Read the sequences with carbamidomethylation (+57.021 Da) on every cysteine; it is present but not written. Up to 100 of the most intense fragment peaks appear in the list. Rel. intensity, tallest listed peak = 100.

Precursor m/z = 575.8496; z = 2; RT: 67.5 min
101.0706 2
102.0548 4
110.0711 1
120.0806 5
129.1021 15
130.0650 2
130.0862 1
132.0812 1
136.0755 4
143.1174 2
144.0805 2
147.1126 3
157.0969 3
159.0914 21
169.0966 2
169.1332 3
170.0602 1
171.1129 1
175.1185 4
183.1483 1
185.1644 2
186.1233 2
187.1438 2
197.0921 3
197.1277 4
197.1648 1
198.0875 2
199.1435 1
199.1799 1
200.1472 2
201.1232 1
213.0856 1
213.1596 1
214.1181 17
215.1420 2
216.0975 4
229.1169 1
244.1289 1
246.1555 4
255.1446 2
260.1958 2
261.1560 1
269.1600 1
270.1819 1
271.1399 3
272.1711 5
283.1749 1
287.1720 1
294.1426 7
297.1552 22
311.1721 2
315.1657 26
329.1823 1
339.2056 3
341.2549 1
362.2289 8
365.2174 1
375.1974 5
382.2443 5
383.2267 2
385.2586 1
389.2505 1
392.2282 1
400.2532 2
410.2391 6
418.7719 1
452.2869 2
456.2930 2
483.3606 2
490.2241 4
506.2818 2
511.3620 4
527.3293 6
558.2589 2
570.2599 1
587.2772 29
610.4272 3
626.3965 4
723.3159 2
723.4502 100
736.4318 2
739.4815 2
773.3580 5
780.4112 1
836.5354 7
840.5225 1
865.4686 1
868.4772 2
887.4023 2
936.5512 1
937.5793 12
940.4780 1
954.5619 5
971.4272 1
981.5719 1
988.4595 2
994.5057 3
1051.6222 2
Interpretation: VNTLPVAAIPR (99%)
Modified residues: none
Elemental formula: C52H91N15O14
Monoisotopic mass: 1149.6870 Da
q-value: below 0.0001
Neutral mass: 1149.685 Da
Order not fixed by the main ion series: none
Marked peaks:
175.1185,y1
272.1711,y2
385.2586,y3
456.2930,y4
527.3293,y5
626.3965,y6
723.4502,y7
362.2289,y7²⁺
836.5354,y8
418.7719,y8²⁺
937.5793,y9
1051.6222,y10
214.1181,b2
315.1657,b3
255.1446,y2-NH3
197.0921,b2-NH3
297.1552,b3-H2O
410.2391,b4-H2O
186.1233,a2
287.1720,a3
143.1174,internal VA-CO
169.1332,internal PV-CO
171.1129,internal VA
197.1277,internal PV
198.0875,internal NT-H2O
216.0975,internal NT
311.1721,internal NTL-H2O
329.1823,internal NTL
452.2869,internal PVAAI

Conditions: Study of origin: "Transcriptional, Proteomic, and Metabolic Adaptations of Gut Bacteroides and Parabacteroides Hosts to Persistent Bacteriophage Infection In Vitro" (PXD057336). enzyme=trypsin. Tandem mass spectra were obtained on Orbitrap Exploris 480 by means of HCD fragmentation.